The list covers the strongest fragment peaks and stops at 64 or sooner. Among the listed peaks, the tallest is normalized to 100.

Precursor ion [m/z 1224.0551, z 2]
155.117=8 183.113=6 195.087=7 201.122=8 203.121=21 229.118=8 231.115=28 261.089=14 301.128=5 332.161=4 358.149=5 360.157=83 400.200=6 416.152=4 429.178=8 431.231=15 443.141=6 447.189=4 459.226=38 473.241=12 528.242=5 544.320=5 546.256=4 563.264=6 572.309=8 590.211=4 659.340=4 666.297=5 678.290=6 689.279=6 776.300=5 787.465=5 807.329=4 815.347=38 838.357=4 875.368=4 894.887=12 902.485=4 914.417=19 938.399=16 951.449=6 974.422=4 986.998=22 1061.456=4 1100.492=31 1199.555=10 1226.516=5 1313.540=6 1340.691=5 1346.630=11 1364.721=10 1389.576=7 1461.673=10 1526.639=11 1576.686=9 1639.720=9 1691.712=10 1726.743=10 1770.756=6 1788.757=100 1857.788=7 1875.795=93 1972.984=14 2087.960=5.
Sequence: VMEVISPDDDFVWVHDYHLM - high, 99%
Molecular formula: C112H159N25O33S2
Calculated monoisotopic mass: 2446.0974 Da
Error: -0.7 ppm
Protein: Alpha,alpha-trehalose-phosphate synthase [UDP-forming] 5 (TPS5, O23617)
Observed mass: 2446.096 Da
Peptide ends: one end was not made by the enzyme
Order taken from the database: V1-M2, H18-M20
What each peak is:
155.117=8(none) 183.113=6(int(IS-18)) 195.087=7(none) 201.122=8(int(IS)) 203.121=21(a2) 229.118=8(int(EV)) 231.115=28(b2) 261.089=14(int(ME)) 301.128=5(int(YH)) 332.161=4(a3) 358.149=5(none) 360.157=83(b3) 400.200=6(y3) 416.152=4(int(HDY)) 429.178=8(none) 431.231=15(a4) 443.141=6(int(PDDD)) 447.189=4(none) 459.226=38(b4) 473.241=12(int(MEVI)) 528.242=5(none) 544.320=5(none) 546.256=4(none) 563.264=6(y4) 572.309=8(b5) 590.211=4(int(PDDDF)) 659.340=4(b6) 666.297=5(none) 678.290=6(y5) 689.279=6(int(PDDDFV)) 776.300=5(none) 787.465=5(none) 807.329=4(none) 815.347=38(y6) 838.357=4(none) 875.368=4(none) 894.887=12(y14(2+)) 902.485=4(none) 914.417=19(y7) 938.399=16(y15(2+)) 951.449=6(none) 974.422=4(none) 986.998=22(none) 1061.456=4(none) 1100.492=31(y8) 1199.555=10(y9) 1226.516=5(none) 1313.540=6(none) 1340.691=5(none) 1346.630=11(y10) 1364.721=10(none) 1389.576=7(none) 1461.673=10(none) 1526.639=11(none) 1576.686=9(y12) 1639.720=9(none) 1691.712=10(y13) 1726.743=10(none) 1770.756=6(y14-18) 1788.757=100(y14) 1857.788=7(y15-18) 1875.795=93(y15) 1972.984=14(none) 2087.960=5(y17).

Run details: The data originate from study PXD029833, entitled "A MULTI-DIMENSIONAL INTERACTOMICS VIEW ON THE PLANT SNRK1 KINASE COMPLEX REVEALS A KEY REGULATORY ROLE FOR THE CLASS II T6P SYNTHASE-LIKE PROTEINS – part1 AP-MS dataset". Origin (species): Arabidopsis thaliana. For digestion, trypsin was used.